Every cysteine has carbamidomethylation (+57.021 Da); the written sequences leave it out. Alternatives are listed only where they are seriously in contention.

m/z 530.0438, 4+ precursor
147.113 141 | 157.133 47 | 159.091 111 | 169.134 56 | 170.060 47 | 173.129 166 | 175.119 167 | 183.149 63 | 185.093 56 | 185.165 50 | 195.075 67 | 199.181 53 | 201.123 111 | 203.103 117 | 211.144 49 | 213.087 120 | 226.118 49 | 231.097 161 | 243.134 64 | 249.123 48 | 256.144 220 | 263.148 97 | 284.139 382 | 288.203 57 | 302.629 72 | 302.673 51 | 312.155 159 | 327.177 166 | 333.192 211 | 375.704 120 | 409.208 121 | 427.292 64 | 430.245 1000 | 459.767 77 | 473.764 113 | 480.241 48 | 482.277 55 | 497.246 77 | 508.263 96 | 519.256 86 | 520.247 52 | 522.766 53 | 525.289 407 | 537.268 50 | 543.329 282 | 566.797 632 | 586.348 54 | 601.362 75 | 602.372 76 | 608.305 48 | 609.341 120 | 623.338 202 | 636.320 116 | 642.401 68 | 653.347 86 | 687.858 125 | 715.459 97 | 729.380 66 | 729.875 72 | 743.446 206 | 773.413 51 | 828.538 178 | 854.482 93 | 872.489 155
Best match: RRPDQPPVDALETVLPWK
Est. probability: 0.99
PTMs: none; Precursor error: +1.5 ppm; Intensity explained: 78%; Cleavages seen: 12 of 17; From protein: Solute carrier family 13 (A0A0S4MJK8); Taxon: Echinococcus multilocularis; Order taken from the database: R1-D4, P7-V8, D9-A10
Fragment matches:
147.11 y_1
333.19 y_2
430.25 y_3
543.33 y_4
642.40 y_5
743.45 y_6
872.49 y_7
525.29 b_4
263.15 b_4++
653.35 b_5
327.18 b_5++
375.70 b_6++
473.76 b_8++
566.80 b_10++
623.34 b_11++
687.86 b_12++
854.48 y_7-H2O
508.26 b_4-NH3
636.32 b_5-NH3
522.77 b_9-NH3++
729.38 b_13-H2O++
729.88 b_13-NH3++
173.13 int. TV-CO
183.15 int. LP-CO
185.09 int. PD-CO
201.12 int. TV
203.10 int. ET-CO
211.14 int. LP
213.09 int. PD
226.12 int. QP
231.10 int. ET
243.13 int. LE
256.14 int. PW-CO
284.14 int. PW
312.16 int. PVD
409.21 int. PPVD
497.25 int. RPDQ
159.09 immonium W

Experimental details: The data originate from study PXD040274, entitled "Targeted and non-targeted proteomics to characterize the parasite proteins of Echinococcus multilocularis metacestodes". Biological source: Echinococcus multilocularis. Experimental condition: material: metacestode vesicle tissue; method: nanoLC C18, Q Exactive, data-dependent label-free. Protein cleavage by trypsin. The method of fragmentation was HCD.